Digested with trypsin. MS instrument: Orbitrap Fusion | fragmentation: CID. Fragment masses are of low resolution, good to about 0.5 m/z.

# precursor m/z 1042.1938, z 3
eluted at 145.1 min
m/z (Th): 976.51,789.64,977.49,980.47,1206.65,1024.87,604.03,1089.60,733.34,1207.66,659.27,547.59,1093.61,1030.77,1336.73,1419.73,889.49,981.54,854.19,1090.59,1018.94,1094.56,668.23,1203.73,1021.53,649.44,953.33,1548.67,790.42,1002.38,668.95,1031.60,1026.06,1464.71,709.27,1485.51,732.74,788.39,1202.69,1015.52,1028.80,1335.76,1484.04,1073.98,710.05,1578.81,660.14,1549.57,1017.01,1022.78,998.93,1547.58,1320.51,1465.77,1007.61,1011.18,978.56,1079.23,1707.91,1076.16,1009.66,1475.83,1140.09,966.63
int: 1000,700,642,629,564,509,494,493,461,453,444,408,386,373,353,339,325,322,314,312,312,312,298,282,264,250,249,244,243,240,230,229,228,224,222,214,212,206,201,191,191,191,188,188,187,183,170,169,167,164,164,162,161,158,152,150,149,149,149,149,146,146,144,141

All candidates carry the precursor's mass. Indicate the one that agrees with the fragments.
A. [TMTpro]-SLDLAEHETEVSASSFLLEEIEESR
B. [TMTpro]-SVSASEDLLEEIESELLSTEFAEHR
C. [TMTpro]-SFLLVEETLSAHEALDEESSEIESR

Which one? B, [TMTpro]-SVSASEDLLEEIESELLSTEFAEHR. Matched fragment ions of the b and y series: 2 for A, 15 for B and 5 for C.

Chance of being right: 99%
Fragment assignments:
m/z 976.51: y8
m/z 789.64: b12++
m/z 977.49: y8 13C
m/z 980.47: b7
m/z 1206.65: b9
m/z 604.03: b9++
m/z 1089.60: y9
m/z 1207.66: b9 13C
m/z 659.27: y5
m/z 1093.61: b8
m/z 889.49: y7
m/z 981.54: b7 13C
m/z 854.19: b13++
m/z 1090.59: y9 13C
m/z 1018.94: b16++
m/z 1094.56: b8 13C
m/z 649.44: b4
m/z 1464.71: b11
m/z 788.39: y6
m/z 1202.69: y10
m/z 1335.76: b10
m/z 660.14: y5 13C
m/z 1465.77: b11 13C
m/z 1007.61: y17-H2O++
m/z 1009.66: b16-H2O++
m/z 1475.83: b24++